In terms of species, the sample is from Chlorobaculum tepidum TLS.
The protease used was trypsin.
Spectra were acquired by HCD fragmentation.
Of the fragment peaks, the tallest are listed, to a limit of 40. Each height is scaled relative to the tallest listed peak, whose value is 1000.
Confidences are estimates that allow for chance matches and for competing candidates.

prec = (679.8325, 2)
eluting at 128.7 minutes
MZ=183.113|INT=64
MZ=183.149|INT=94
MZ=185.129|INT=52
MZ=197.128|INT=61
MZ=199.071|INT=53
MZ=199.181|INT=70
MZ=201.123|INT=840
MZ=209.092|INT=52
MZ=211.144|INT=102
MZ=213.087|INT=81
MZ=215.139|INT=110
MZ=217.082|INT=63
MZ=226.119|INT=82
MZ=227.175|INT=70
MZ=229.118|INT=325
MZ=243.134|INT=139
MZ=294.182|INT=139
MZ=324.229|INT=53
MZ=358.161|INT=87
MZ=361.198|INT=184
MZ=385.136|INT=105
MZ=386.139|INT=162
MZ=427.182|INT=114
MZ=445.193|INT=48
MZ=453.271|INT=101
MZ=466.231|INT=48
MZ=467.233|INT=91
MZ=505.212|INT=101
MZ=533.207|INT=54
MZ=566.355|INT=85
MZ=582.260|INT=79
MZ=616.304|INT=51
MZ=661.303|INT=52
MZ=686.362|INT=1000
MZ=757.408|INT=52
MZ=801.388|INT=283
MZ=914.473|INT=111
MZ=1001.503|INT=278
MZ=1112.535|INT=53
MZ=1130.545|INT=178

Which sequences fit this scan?
* DIESIDPVEWR: confident

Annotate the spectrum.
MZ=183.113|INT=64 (?)
MZ=183.149|INT=94 (?)
MZ=185.129|INT=52 (?)
MZ=197.128|INT=61 (PV internal)
MZ=199.071|INT=53 (ES-H2O internal)
MZ=199.181|INT=70 (?)
MZ=201.123|INT=840 (a2)
MZ=209.092|INT=52 (?)
MZ=211.144|INT=102 (?)
MZ=213.087|INT=81 (DP internal)
MZ=215.139|INT=110 (IE-CO internal)
MZ=217.082|INT=63 (ES internal)
MZ=226.119|INT=82 (?)
MZ=227.175|INT=70 (?)
MZ=229.118|INT=325 (b2)
MZ=243.134|INT=139 (IE internal)
MZ=294.182|INT=139 (?)
MZ=324.229|INT=53 (?)
MZ=358.161|INT=87 (b3)
MZ=361.198|INT=184 (y2)
MZ=385.136|INT=105 (?)
MZ=386.139|INT=162 (?)
MZ=427.182|INT=114 (b4-H2O)
MZ=445.193|INT=48 (b4)
MZ=453.271|INT=101 (?)
MZ=466.231|INT=48 (?)
MZ=467.233|INT=91 (?)
MZ=505.212|INT=101 (?)
MZ=533.207|INT=54 (?)
MZ=566.355|INT=85 (?)
MZ=582.260|INT=79 (?)
MZ=616.304|INT=51 (?)
MZ=661.303|INT=52 (?)
MZ=686.362|INT=1000 (y5)
MZ=757.408|INT=52 (?)
MZ=801.388|INT=283 (y6)
MZ=914.473|INT=111 (y7)
MZ=1001.503|INT=278 (y8)
MZ=1112.535|INT=53 (y9-H2O)
MZ=1130.545|INT=178 (y9)

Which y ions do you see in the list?
y2, y5, y6, y7, y8 and y9.

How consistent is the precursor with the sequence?
The error is -0.7 ppm, given a calculated m/z of 679.8330.

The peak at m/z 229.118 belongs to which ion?
You are looking at b2 at m/z 229.118, which corresponds to the first 2 residues (DI), charge 1+.

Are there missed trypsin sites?
Missed sites: 0.